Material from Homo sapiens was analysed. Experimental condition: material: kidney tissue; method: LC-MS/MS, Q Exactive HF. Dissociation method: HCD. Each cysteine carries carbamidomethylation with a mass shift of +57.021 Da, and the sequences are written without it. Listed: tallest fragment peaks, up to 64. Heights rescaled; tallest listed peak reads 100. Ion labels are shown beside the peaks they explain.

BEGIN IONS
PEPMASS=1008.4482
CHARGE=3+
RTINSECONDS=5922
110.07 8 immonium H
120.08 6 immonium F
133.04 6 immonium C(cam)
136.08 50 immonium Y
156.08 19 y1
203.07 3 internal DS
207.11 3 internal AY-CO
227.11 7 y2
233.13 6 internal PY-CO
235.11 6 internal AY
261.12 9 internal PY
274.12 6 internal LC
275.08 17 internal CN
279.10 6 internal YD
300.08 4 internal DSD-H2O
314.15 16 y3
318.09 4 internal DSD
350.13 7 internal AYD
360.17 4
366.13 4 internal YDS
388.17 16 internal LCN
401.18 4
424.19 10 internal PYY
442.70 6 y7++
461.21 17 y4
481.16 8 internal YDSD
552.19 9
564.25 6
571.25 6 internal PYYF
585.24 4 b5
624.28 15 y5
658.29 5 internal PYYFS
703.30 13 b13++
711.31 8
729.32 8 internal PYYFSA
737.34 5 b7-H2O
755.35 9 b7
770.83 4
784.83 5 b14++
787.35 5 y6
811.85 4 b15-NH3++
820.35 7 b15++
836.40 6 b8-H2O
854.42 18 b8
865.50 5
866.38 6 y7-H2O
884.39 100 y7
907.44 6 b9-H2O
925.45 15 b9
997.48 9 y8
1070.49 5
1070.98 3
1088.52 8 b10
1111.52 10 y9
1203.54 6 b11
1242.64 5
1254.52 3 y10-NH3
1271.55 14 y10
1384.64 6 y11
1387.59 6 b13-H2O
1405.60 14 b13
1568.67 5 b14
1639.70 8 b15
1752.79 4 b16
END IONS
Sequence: ENGFHGLVAYDSDYALCNIPYYFSAH [0.99]
Elemental formula: C139H187N33O42S; Calculated mass: 3022.3232 Da; Bond coverage: 19 of 25; From protein: Constitutive coactivator of PPAR-gamma-like protein 1 (FAM120A, Q9NZB2); Observed mass: 3022.323 Da; Residues the ladder does not order: E1-H5, G6-L7, S12-D13